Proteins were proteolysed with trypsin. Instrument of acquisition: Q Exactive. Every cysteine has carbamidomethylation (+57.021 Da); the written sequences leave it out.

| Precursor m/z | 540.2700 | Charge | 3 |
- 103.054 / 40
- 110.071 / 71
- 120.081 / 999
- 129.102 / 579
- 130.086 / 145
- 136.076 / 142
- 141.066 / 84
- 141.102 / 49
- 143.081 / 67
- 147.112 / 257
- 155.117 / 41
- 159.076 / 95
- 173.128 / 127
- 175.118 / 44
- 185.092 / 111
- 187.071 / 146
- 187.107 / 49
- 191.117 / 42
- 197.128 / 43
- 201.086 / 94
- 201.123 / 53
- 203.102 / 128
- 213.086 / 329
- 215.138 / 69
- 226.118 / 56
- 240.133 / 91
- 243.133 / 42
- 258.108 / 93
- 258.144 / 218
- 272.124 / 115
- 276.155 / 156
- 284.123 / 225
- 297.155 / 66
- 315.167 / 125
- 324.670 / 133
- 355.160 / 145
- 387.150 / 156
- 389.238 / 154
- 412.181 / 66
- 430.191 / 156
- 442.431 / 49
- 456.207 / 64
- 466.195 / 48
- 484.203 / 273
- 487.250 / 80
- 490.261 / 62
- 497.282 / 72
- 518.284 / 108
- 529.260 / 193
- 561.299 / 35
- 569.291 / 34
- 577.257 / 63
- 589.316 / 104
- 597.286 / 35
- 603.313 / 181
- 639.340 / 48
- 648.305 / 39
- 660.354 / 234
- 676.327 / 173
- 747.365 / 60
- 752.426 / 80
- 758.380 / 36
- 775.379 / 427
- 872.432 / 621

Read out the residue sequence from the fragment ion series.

The precursor at m/z 540.2700, charge 3+, has a neutral mass of 1617.788 Da.

With water plus a proton (19.018) as the starting point, the y ladder from the C-terminus reads:
y1 147.112: +128.094 = K
y2 276.155: +129.043 = E
y3 389.238: +113.083 = L/I
y4 518.284: +129.046 = E
y5 589.316: +71.032 = A
y6 660.354: +71.038 = A
y7 775.379: +115.025 = D
y8 872.432: +97.053 = P
The last y ion falls 746.36 short of MH+, which corresponds to an unread stretch

Series: b; read from: N-terminus; start: a proton (1.007):
b(n) 187.071: +186.064 = possibly W, or A + D, or E + G (order not shown)
b(n) 315.167: +128.096 = K
b(n) 430.191: +115.024 = D
b(n) 529.260: +99.069 = V
b(n) 676.327: +147.067 = F
b(n) 747.365: +71.038 = A

Putting the steps together: {186.064}KDVFAPDAAELEK. This is not a full sequence. L stands for leucine or isoleucine, which have the same mass.

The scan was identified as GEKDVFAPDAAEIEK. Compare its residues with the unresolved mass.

GE weighs 186.064, for the gap of 186.064.
Its calculated mass is 1617.789 Da, and the precursor gives 1617.788.

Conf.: 0.99
Peak annotations:
- 120.081: immonium F
- 872.432: y8
- 129.102: y1-H2O
- 775.379: y7
- 213.086: internal PD
- 484.203: internal PDAAE
- 147.112: y1
- 660.354: y6
- 284.123: internal APD
- 258.144: y2-H2O
- 529.260: b5
- 676.327: b6
- 387.150: internal DAAE
- 430.191: b4
- 276.155: y2
- 389.238: y3
- 187.071: b2
- 355.160: internal APDA
- 130.086: y1-NH3
- 315.167: b3
- 272.124: internal AAE
- 185.092: internal PD-CO
- 518.284: y4
- 589.316: y5
- 159.076: a2
- 201.086: internal AE
- 258.108: internal DAA
- 215.138: internal EI-CO
- 143.081: internal AA
- 297.155: b3-H2O
- 412.181: b4-H2O
- 490.261: internal KDVF
- 747.365: b7
- 243.133: internal EI
- 597.286: internal PDAAEI